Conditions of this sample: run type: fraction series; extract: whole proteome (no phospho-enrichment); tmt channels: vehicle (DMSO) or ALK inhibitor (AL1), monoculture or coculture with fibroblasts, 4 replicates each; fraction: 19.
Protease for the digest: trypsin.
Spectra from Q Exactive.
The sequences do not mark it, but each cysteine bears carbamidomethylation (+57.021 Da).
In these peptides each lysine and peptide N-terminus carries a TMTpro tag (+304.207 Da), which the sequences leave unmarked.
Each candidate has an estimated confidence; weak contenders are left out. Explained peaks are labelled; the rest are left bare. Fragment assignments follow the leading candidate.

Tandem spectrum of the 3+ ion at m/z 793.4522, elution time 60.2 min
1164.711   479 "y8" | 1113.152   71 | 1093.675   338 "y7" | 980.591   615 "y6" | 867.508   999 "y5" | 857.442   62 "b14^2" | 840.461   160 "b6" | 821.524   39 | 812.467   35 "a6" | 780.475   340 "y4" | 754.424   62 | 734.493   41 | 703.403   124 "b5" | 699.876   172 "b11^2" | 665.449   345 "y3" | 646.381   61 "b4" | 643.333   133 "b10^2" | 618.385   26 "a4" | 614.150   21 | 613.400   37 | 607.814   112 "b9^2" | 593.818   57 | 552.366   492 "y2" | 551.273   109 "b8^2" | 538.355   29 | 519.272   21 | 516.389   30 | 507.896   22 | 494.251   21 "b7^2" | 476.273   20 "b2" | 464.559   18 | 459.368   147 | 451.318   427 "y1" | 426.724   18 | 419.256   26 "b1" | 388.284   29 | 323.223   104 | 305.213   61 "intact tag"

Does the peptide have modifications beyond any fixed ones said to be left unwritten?
Yes. What should be reported: oxidation on M7.

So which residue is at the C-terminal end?
Lysine [K].

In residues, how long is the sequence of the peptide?
17 amino acid residues.

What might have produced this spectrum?
NGGLGHM[Oxidation]NIALLSDLTK
Estimated probability: 99%

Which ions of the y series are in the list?
y1, y2, y3, y4, y5, y6, y7 and y8.